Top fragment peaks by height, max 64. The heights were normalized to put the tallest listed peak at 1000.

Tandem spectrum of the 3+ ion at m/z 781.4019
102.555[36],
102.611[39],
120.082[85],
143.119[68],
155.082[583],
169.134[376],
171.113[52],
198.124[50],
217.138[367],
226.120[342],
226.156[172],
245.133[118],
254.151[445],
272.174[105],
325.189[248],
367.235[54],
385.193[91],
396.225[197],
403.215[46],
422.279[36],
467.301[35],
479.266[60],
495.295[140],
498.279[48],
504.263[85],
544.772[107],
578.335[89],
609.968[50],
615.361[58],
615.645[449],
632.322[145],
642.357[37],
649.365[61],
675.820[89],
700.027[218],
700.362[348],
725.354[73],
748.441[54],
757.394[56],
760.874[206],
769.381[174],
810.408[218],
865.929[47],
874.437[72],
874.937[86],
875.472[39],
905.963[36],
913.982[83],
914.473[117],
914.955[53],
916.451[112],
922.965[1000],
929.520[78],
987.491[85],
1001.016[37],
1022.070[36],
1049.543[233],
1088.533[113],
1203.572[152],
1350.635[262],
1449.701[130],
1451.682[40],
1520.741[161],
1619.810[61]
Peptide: LMPGVPQVAVFDTAFHQTMPR
Confidence in the match: near certain, 99%
Elemental formula: C106H164N28O28S2; Calculated monoisotopic mass: 2341.1711 Da; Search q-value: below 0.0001; Source protein: Acetate kinase (ackA, A0A8S0Y446); Location: 137-157; Organism: Acididesulfobacillus acetoxydans
Peak labels:
ion	m/z
y16 2+	922.965
internal-PG	155.082
internal-PGV	254.151
a2	217.138
y19 3+ M+1	700.362
internal-PQ	226.120
y11	1350.635
internal-VPQ	325.189
y19 2+	1049.543
y19 3+	700.027
y14 2+	810.408
y13 2+	760.874
internal-PQVA	396.225
y6	769.381
y13	1520.741
y10	1203.572
y5	632.322
internal-PQVAV	495.295
y12	1449.701
b2	245.133
y9	1088.533
y7	916.451
y9 2+	544.772
y2	272.174
y6 2+	385.193
y11 2+	675.820
internal-PGVPQV	578.335
y15 2+ M+1	874.937
Imm-F	120.082
y4	504.263
y8	987.491
y12 2+	725.354
y15 2+	874.437
internal-VA-CO	143.119
y14	1619.810
internal-PGVPQ	479.266
internal-VA	171.113
internal-PQ-CO	198.124
b5	498.279
y15-NH3 2+	865.929
y3	403.215
y18 2+	1001.016

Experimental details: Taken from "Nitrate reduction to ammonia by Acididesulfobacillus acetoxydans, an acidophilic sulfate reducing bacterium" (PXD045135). Species sampled: Acididesulfobacillus acetoxydans. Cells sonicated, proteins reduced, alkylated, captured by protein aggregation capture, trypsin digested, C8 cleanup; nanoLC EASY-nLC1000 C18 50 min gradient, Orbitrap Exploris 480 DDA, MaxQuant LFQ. The sample: strain: DSM 29876; material: cells; medium: anoxic basal medium with glycerol and yeast extract; time: mid-exponential phase; treatment: nitrate as electron acceptor (20 mM nitrate). The proteins underwent trypsin digestion. Acquisition: HCD on Orbitrap Exploris 480.